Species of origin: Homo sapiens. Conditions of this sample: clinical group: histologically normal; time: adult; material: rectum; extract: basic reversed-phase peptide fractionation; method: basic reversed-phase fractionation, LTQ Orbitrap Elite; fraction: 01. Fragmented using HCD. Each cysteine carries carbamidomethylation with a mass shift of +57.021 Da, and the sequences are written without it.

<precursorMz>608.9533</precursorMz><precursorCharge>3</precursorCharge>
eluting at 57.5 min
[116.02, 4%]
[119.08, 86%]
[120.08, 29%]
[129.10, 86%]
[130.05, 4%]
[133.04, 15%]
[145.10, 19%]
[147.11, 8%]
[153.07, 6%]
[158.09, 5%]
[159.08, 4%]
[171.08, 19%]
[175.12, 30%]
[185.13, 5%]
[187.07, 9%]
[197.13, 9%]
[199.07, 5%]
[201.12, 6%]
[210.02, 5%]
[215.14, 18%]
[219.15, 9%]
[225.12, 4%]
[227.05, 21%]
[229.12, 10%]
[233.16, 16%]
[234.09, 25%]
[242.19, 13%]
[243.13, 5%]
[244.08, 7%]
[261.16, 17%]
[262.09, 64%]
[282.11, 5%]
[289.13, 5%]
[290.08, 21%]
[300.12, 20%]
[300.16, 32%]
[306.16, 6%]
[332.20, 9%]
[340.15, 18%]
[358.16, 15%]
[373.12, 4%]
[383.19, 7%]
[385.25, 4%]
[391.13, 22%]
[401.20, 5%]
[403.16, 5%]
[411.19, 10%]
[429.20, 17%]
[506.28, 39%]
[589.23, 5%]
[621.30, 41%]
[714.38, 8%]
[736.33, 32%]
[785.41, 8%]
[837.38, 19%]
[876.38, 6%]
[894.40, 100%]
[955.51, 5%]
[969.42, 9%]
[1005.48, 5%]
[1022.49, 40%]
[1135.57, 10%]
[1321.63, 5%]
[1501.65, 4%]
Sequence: TCEIDALKGTN[+0.9840]DSLMR 0.99
Modified residues: deamidation on N11 | Elemental formula: C73H125N21O29S2 | Precursor error: -0.7 ppm | Cleavages seen: 11 of 15 | Source protein: Desmin (DES, P17661) | Residues: 332-347 | Observed mass: 1823.838 Da
Explained peaks: 133.04 is imm. C(cam), 158.09 is y1-17, 159.08 is int(GT), 175.12 is y1, 185.13 is int(AL), 187.07 is int(DA), 201.12 is int(SL), 215.14 is int(EI-28), 225.12 is int(EI-18), 229.12 is int(ID), 234.09 is a2, 242.19 is int(LK), 243.13 is int(EI), 244.08 is b2-18, 262.09 is b2, 289.13 is y2-17, 290.08 is int(CE), 300.16 is int(IDA), 306.16 is y2, 340.15 is int(EID-18), 358.16 is int(EID), 373.12 is b3-18, 391.13 is b3, 403.16 is int(CEI), 429.20 is int(EIDA), 506.28 is y4, 621.30 is y5, 736.33 is y6, 837.38 is y7, 876.38 is y8-18, 894.40 is y8, 1022.49 is y9, 1135.57 is y10